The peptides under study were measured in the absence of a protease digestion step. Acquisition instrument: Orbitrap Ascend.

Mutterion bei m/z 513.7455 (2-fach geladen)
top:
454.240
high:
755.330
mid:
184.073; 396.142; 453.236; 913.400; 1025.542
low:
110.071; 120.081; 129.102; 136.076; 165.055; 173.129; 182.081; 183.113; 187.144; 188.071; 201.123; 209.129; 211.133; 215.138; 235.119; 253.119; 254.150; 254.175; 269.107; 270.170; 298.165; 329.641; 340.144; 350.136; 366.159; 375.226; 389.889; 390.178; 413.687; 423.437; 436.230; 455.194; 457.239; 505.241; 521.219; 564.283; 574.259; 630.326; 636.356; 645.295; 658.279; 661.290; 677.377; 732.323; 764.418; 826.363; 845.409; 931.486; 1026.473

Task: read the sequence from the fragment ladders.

Precursor (2+) at m/z 513.7455: neutral mass 1025.476 Da.

Reading from the C-terminal end, the y series starts at water plus a proton (19.018):
y1 182.081: +163.063 = Y
y2 253.119: +71.038 = A
y3 390.178: +137.059 = H
y4 521.219: +131.041 = M
y5 658.279: +137.060 = H
y6 755.330: +97.051 = P
y7 826.363: +71.033 = A
y8 913.400: +87.037 = S
Taking the last y ion from MH+ leaves 113.08 = L/I

Stepping through the b ions from the N-terminus, beginning from a proton (1.007):
b2 201.123: +200.116 = maybe L/I + S, or T + V; order not shown
b 845.409: +644.286 = unidentified residues
Final b -> MH+ less water: 163.06 = Y

The matched peptide is ISAPHMHAY, calculated mass 1025.475 Da. The masses do not tell L from I, so that choice is not read from the ladders.

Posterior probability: 99%
Identified fragments:
m/z 755.330: y6
m/z 913.400: y8
m/z 826.363: y7
m/z 136.076: immonium Y
m/z 183.113: b2-H2O
m/z 201.123: b2
m/z 413.687: y7^2
m/z 658.279: y5
m/z 173.129: a2
m/z 254.150: b3-H2O
m/z 182.081: y1
m/z 390.178: y3
m/z 521.219: y4
m/z 574.259: int(PHMHA)
m/z 845.409: b8
m/z 110.071: immonium H
m/z 329.641: y5^2
m/z 253.119: y2
m/z 340.144: int(MHA)
m/z 366.159: int(PHM)